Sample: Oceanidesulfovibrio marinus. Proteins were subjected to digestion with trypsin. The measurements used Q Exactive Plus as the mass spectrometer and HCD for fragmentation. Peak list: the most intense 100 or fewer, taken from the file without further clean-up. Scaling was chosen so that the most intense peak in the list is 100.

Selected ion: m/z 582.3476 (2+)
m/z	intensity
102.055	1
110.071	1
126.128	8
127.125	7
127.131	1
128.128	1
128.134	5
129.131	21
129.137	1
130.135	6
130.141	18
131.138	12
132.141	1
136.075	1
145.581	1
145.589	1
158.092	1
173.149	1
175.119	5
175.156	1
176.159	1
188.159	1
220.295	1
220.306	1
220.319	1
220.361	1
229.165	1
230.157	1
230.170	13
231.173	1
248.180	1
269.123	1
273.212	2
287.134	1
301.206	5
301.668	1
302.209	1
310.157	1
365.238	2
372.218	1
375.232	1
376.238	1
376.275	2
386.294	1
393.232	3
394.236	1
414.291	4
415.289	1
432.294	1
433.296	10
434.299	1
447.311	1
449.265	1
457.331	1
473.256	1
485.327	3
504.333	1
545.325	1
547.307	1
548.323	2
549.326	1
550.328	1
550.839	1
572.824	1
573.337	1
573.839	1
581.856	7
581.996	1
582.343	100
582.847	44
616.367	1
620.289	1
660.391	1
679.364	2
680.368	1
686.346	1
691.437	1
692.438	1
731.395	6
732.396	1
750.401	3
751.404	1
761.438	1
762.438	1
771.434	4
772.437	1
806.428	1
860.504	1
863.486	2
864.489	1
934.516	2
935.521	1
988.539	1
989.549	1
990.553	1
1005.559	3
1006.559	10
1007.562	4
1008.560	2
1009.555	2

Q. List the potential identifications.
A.
  [+229.1629]-ALAMDGK[+229.1629] (confidence 0.99)

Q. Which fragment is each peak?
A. reporter = 126.13 | reporter = 127.13 | reporter = 127.13 | reporter = 128.13 | reporter = 128.13 | reporter = 129.13 | reporter = 129.14 | reporter = 130.14 | reporter = 130.14 | reporter = 131.14 | reporter M+1 = 132.14 | cleaved tag = 230.17 | cleaved tag M+1 = 231.17 | a1 = 273.21 | b1 = 301.21 | b1 M+1 = 302.21 | y1 = 376.28 | a2 = 386.29 | b2 = 414.29 | y2 = 433.30 | y2 M+1 = 434.30 | a3 = 457.33 | b3 = 485.33 | y3 = 548.32 | y3 M+1 = 549.33 | precursor-H2O++ = 573.34 | precursor-H2O++ M+1 = 573.84 | precursor++ = 582.34 | precursor++ M+1 = 582.85 | b4 = 616.37 | y4 = 679.36 | y4 M+1 = 680.37 | b5 = 731.40 | b5 M+1 = 732.40 | y5 = 750.40 | y5 M+1 = 751.40 | y6 = 863.49 | y6 M+1 = 864.49

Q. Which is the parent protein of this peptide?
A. Xanthine dehydrogenase family protein subunit M (DQK91_14280, A0A6P1ZIL5), residues 247 to 253.